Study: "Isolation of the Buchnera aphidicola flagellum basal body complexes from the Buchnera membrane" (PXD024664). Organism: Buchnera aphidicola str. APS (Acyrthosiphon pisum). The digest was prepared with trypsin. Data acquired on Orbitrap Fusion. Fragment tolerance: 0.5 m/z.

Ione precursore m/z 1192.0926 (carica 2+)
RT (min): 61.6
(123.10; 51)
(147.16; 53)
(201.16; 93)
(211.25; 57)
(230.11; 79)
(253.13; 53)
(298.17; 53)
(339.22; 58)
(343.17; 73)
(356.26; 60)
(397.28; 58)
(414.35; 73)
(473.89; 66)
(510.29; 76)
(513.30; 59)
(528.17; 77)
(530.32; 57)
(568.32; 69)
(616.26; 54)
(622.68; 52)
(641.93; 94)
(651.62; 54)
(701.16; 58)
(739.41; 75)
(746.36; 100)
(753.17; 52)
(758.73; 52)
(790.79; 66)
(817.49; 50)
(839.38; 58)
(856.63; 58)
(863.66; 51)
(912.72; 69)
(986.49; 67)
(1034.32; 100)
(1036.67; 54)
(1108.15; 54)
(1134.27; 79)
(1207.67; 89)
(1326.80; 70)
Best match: LDNIADIAC(cam)AGANVFVMGSGLFK
Probability: 90%
PTMs: carbamidomethylation on C9
Elemental formula: C105H167N27O32S2
Theoretical neutral mass: 2382.1712 Da
Bond coverage: 5 of 22
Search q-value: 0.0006
Peak assignments: y1 (147.16); y7 (739.41); y13 (1326.80); b3 (343.17); b9 (986.49); b5-NH3 (510.29); a2 (201.16)